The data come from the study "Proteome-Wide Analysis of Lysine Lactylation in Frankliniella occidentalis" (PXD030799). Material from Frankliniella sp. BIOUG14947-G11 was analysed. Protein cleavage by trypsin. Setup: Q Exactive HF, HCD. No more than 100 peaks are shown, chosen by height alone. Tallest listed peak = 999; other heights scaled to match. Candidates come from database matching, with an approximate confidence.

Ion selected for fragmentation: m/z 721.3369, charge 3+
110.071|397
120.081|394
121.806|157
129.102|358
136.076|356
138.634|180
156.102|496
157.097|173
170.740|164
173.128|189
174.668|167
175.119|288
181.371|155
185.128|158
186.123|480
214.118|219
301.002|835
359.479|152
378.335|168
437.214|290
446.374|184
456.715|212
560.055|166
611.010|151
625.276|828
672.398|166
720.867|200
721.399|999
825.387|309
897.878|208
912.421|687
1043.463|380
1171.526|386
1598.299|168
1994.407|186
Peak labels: y1 at 175.119, y3 at 437.214, y5 at 625.276, y6 at 825.387, y7 at 912.421, y7^2 at 456.715, y8 at 1043.463, y10 at 1171.526, b2 at 214.118, a2 at 186.123, VG-28 internal at 129.102, VG internal at 157.097, immonium F at 120.081, immonium Y at 136.076
Peptide: NVNQVSYSVGAMSK(+72.02)GMFDR, probability 0.40